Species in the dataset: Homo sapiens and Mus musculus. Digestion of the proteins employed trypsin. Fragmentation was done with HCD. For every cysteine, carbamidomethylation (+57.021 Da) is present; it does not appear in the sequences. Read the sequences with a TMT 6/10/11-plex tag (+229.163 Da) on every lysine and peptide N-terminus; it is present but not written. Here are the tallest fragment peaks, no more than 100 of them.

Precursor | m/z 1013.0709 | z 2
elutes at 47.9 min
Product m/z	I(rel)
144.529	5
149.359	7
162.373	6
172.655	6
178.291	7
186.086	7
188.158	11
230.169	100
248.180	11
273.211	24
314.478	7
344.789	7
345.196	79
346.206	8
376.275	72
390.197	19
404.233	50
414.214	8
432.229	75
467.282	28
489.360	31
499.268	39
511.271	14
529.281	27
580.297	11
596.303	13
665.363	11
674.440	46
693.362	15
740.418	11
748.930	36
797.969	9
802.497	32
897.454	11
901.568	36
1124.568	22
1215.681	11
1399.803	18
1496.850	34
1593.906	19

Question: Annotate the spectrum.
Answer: 186.086 [internal-QG]; 230.169 [tag ion]; 345.196 [b1+]; 376.275 [y1+]; 404.233 [a2+]; 414.214 [b2-H2O+]; 432.229 [b2+]; 489.360 [y2+]; 511.271 [b3-H2O+]; 529.281 [b3+]; 596.303 [internal-PPSSNI]; 674.440 [y4+]; 740.418 [y12-NH3++]; 748.930 [y12++]; 802.497 [y5+]; 897.454 [b7+]; 901.568 [y6+]; 1124.568 [b9+]; 1399.803 [y11+]; 1496.850 [y12+]; 1593.906 [y13+]

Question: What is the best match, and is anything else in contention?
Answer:
1. DSPPPSSNIVQGQIK (99%)

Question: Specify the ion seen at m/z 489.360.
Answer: mz=489.360; ion=y2+; description=the last 2 residues (IK), charge 1+